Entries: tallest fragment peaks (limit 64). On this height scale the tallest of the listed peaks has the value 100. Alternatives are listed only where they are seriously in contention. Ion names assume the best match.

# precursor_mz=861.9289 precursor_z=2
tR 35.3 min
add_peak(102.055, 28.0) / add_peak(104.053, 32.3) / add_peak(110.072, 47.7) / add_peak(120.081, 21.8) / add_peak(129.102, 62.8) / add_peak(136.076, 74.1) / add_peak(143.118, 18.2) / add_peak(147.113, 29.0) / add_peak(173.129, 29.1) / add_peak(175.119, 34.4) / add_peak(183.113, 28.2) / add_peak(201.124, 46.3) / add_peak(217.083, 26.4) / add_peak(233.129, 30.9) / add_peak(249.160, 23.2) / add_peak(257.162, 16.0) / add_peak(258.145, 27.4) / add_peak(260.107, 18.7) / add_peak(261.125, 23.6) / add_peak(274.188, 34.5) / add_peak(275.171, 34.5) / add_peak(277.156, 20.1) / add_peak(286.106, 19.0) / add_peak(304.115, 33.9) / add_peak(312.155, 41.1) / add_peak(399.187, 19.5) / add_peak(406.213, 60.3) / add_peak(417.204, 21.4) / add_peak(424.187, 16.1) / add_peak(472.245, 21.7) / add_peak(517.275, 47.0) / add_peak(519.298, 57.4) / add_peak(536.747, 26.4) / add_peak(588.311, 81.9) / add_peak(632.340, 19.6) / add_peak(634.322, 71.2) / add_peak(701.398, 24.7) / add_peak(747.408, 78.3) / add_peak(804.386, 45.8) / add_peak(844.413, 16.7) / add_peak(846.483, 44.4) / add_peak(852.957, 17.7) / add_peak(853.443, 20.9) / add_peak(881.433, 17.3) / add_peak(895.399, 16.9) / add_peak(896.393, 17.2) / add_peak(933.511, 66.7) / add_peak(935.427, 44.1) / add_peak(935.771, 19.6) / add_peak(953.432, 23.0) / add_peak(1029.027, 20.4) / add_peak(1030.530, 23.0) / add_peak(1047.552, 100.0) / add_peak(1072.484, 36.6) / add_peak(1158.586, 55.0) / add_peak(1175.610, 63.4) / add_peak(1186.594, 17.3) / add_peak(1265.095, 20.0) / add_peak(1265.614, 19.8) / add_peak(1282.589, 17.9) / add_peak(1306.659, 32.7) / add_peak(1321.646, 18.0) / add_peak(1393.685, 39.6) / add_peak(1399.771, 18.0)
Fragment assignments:
147.11  y1 +K
275.17  y2 +Q
406.21  y3 +M
519.30  y4 +L
634.32  y5 +D
747.41  y6 +L
846.48  y7 +V
933.51  y8 +S
1047.55  y9 +N
1175.61  y10 +Q
588.31  y10++
1306.66  y11 +M
1393.69  y12 +S
201.12  b2 +IS
417.20  b4 +ES
129.10  y1-H2O
257.16  y2-H2O
258.15  y2-NH3
1030.53  y9-NH3
1158.59  y10-NH3
183.11  b2-H2O
312.16  b3-H2O
399.19  b4-H2O
173.13  a2
217.08  internal SE
260.11  internal MQ
286.11  internal SES-H2O
304.12  internal SES
102.06  immonium E
104.05  immonium M
Peptide matches:
1) ISESMQNSVLDLMQK, very high, 99%
Modified residues: none | Chemical formula: C71H123N19O26S2 | Precursor mass error: +6.1 ppm | Explained intensity: 59% | Cleavages seen: 13 of 14 | Organism: Methanococcus maripaludis | Precursor neutral mass: 1721.843 Da

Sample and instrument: Organisms in this study: Nitratidesulfovibrio vulgaris str. Hildenborough and Methanococcus maripaludis S2. Stationary-phase cells pelleted, washed, sonicated in Tris; 100 µg protein reduced, alkylated and trypsin-digested by protein aggregation capture; peptides analysed by EASY nanoLC1000 with Orbitrap Exploris 480 MS/MS, label-free. Recorded for this sample: treatment: monoculture; material: whole cells; medium: CCMA medium, anaerobic, 37 °C; time: stationary phase. Cleaved with trypsin. The peptide ions were fragmented by HCD; the mass spectrometer was Orbitrap Exploris 480.